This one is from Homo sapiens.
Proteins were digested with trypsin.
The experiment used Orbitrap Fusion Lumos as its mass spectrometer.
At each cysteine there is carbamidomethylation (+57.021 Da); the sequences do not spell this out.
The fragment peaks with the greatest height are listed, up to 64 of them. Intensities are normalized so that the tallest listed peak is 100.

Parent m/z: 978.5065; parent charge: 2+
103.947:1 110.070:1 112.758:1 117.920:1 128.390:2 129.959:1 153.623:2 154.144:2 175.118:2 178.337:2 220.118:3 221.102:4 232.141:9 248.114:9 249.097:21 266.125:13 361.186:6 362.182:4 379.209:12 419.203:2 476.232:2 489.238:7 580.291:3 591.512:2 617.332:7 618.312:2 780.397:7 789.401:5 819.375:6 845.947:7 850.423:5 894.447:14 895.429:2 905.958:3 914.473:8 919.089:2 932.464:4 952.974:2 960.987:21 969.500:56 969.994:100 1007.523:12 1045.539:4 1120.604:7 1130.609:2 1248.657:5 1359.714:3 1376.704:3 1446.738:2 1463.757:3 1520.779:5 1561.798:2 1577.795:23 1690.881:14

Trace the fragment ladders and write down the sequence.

A precursor at m/z 978.5065 with charge 2+ means a neutral mass of 1954.998 Da.

y ladder (C-terminus first), start = water + proton (19.018):
y1 175.118: +156.100 = R
y2 232.141: +57.023 = G
y3 361.186: +129.045 = E
y4 489.238: +128.052 = Q
y5 617.332: +128.094 = K
y6 780.397: +163.065 = Y
y7 894.447: +114.050 = N
y8 1007.523: +113.076 = L/I
y9 1120.604: +113.081 = L/I
y10 1248.657: +128.053 = Q
y11 1376.704: +128.047 = Q
y 1577.795: +201.091 = possibly N + S (order not shown)
y 1690.881: +113.086 = L/I
Last y ion to MH+: 265.12 = possibly H + Q (order not shown)

b ions: N-terminus first, starting mass one proton (1.007):
b2 266.125: +265.118 = possibly H + Q (order not shown)
b3 379.209: +113.084 = L/I
b 580.291: +201.082 = possibly N + S (order not shown)

The steps fix [265.118 Da]L[201.082 Da]QQLLNYKQEGR, where a mass stands for residues that they leave open. Mass does not tell L from I, so L stands for either.

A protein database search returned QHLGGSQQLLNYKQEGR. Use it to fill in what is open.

265.118: QH, 265.117 by calculation
201.082: GGS, 201.075 by calculation
Peptide mass: 1954.997 Da (calculated).

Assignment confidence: 0.99
Ions assigned: 175.118 = y_1, 232.141 = y_2, 361.186 = y_3, 489.238 = y_4, 617.332 = y_5, 780.397 = y_6, 894.447 = y_7, 1007.523 = y_8, 1120.604 = y_9, 1248.657 = y_10, 1376.704 = y_11, 1463.757 = y_12, 1520.779 = y_13, 1577.795 = y_14, 789.401 = y_14^2, 1690.881 = y_15, 845.947 = y_15^2, 914.473 = y_16^2, 266.125 = b_2, 379.209 = b_3, 580.291 = b_6, 1359.714 = y_11-NH3, 1446.738 = y_12-NH3, 905.958 = y_16-NH3^2, 248.114 = b_2-H2O, 249.097 = b_2-NH3, 362.182 = b_3-NH3, 419.203 = b_4-NH3, 476.232 = b_5-NH3, 819.375 = b_8-NH3, 932.464 = b_9-NH3, 1045.539 = b_10-NH3, 969.500 = prec-H2O^2, 969.994 = prec-NH3^2, 110.070 = Imm-H